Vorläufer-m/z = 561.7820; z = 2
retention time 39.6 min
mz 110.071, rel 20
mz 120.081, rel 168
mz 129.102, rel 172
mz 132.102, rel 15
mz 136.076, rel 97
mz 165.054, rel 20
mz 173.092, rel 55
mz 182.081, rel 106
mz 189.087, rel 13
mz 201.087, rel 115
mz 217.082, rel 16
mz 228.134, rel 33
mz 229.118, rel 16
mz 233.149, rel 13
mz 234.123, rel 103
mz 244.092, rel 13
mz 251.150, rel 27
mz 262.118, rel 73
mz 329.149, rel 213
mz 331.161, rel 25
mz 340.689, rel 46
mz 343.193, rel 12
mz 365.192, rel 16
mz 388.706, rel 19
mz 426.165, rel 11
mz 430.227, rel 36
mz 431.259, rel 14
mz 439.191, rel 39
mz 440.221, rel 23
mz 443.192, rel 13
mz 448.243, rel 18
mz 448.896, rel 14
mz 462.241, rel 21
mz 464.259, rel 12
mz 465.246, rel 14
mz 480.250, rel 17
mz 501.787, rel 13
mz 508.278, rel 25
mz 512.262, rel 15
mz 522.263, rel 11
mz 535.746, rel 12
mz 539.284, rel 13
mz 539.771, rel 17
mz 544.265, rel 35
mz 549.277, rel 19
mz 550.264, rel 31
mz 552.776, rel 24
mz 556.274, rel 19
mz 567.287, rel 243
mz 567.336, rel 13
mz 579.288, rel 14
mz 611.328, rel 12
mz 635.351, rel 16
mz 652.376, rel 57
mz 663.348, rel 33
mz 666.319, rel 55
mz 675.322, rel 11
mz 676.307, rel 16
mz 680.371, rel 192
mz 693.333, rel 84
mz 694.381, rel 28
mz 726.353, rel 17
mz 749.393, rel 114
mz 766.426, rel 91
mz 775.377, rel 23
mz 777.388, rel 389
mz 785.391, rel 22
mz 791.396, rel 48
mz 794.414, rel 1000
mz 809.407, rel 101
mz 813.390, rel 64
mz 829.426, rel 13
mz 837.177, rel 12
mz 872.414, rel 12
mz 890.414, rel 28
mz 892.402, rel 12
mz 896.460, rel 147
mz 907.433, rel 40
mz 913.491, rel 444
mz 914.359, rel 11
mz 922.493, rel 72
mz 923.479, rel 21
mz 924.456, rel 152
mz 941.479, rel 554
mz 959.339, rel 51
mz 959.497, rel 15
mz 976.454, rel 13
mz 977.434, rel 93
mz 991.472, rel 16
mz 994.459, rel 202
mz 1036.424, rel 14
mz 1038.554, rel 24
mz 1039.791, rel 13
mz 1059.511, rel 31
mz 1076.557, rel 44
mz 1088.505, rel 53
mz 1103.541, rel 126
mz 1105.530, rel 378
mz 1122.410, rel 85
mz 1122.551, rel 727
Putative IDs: {"KSDVHLNFY": "99%"}
PTMs: none | Precursor mass error: -1.0 ppm | Intensity explained: 69% | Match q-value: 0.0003 | From protein: Helicase-like transcription factor (HLTF, Q14527) | Residues: 499-507 | Taxon: Homo sapiens | Neutral mass: 1121.549 Da | Stretches of unproven order: none
Peaks accounted for: 110.071 imm(H), 120.081 imm(F), 136.076 imm(Y), 182.081 y1, 228.134 int. LN, 234.123 int. NF-28, 251.150 int. HL, 262.118 int. NF, 329.149 y2, 331.161 b3, 340.689 b6(2+), 365.192 int. HLN, 388.706 b7-18(2+), 426.165 y3-17, 430.227 b4, 439.191 int. SDVH, 443.192 y3, 462.241 b8-18(2+), 464.259 int. VHLN, 465.246 int. DVHL, 512.262 int. HLNF, 549.277 b5-18, 550.264 b5-17, 552.776 parent-18(2+), 556.274 y4, 567.287 b5, 652.376 a6, 663.348 b6-17, 676.307 y5-17, 680.371 b6, 693.333 y5, 775.377 y6-17, 777.388 b7-17, 794.414 b7, 907.433 y7, 913.491 a8, 923.479 b8-18, 924.456 b8-17, 941.479 b8, 976.454 y8-18, 977.434 y8-17, 994.459 y8, 1122.551 parent

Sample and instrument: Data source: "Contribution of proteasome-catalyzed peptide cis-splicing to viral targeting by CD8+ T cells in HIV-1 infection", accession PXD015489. Sample organism: Homo sapiens. Conditions of this sample: strain: C8166; material: T cell line cells; treatment: HIV-1 IIIB infection; extract: HLA class I-bound peptides (W6/32 immunoprecipitation). Digestion: none; peptides measured without protease treatment. The mass spectrometer was Orbitrap Fusion Lumos.